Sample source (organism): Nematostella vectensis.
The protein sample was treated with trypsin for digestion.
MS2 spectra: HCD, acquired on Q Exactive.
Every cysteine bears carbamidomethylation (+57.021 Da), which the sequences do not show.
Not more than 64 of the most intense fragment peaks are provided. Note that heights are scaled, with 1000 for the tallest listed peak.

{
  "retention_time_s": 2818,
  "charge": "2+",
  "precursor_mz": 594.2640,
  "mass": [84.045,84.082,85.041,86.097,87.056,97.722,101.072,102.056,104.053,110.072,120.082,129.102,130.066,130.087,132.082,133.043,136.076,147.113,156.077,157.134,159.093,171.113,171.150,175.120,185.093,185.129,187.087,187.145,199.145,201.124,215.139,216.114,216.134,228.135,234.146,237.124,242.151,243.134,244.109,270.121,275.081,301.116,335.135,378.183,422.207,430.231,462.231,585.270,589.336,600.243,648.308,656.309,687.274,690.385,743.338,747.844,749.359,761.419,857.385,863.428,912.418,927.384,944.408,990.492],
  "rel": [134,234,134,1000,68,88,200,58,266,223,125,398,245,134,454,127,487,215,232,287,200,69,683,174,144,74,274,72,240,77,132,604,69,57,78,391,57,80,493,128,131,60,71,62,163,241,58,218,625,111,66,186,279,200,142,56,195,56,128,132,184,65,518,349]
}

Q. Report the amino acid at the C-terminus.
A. Residue: lysine (K).

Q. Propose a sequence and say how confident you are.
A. GWSNSAYGMSK
Reliability: 99%

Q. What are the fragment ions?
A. {"imm. K-NH3": 84.082, "imm. N": 87.056, "imm. M": 104.053, "y1-H2O": 129.102, "y1-NH3": 130.087, "imm. Y": 136.076, "y1": 147.113, "imm. W": 159.093, "a2": 216.114, "y2-H2O": 216.134, "y2": 234.146, "b2": 244.109, "y4": 422.207, "y5": 585.270, "y6": 656.309, "y7": 743.338, "y8": 857.385, "y9-NH3": 927.384, "y9": 944.408}